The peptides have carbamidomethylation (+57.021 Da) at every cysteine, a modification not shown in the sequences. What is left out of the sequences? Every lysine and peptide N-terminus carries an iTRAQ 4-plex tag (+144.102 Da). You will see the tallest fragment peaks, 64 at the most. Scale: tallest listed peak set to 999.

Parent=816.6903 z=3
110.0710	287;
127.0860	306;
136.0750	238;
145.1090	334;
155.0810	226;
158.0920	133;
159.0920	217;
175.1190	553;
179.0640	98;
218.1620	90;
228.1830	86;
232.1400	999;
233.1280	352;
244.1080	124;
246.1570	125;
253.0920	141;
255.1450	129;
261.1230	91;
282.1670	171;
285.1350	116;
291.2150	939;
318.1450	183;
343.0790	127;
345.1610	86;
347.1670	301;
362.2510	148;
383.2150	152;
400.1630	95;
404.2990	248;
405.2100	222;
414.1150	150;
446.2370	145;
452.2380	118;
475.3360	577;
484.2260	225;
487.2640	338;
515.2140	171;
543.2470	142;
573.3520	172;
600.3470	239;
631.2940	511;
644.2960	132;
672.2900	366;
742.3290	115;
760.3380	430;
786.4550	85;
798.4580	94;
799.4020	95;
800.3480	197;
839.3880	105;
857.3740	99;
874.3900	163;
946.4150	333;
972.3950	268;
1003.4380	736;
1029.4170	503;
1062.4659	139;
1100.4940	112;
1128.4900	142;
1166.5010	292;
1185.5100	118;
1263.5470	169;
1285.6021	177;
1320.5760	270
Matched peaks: 110.0710 is imm(H) | 127.0860 is internal-GP-CO | 136.0750 is imm(Y) | 145.1090 is intact tag | 155.0810 is internal-GP | 158.0920 is y1-NH3 | 159.0920 is imm(W) | 175.1190 is y1 | 232.1400 is y2 | 233.1280 is internal-PY-CO | 244.1080 is internal-GW | 253.0920 is internal-HD | 261.1230 is internal-PY | 282.1670 is b1 | 285.1350 is internal-FH | 318.1450 is internal-GPY | 347.1670 is y3 | 383.2150 is b2 | 400.1630 is internal-FHD | 484.2260 is y4 | 515.2140 is b8 2+ | 543.2470 is b3 | 631.2940 is y5 | 644.2960 is a4 | 672.2900 is b4 | 742.3290 is y6-H2O | 760.3380 is y6 | 800.3480 is b5 | 857.3740 is b6 | 946.4150 is y7 | 972.3950 is b7 | 1003.4380 is y8 | 1029.4170 is b8 | 1100.4940 is a9 | 1128.4900 is b9 | 1166.5010 is y9 | 1185.5100 is b10 | 1263.5470 is y10 | 1320.5760 is y11
Sequences that fit:
#1 HTCEQGDGVGPYGWEFHDGR [0.99]
PTMs: only the fixed ones; Intensity explained: 68%; Cleavages seen: 19 of 19; Taxon: Mus musculus; Residues whose order the peaks leave open: none

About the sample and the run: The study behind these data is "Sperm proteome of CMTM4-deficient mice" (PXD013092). The sample under study is from Mus musculus. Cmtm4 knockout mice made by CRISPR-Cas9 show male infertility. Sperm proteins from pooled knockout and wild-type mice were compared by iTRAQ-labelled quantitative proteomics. Sample conditions: material: sperm; itraq mix: Cmtm4 knockout and wild type. enzyme=trypsin. Measured on Q Exactive.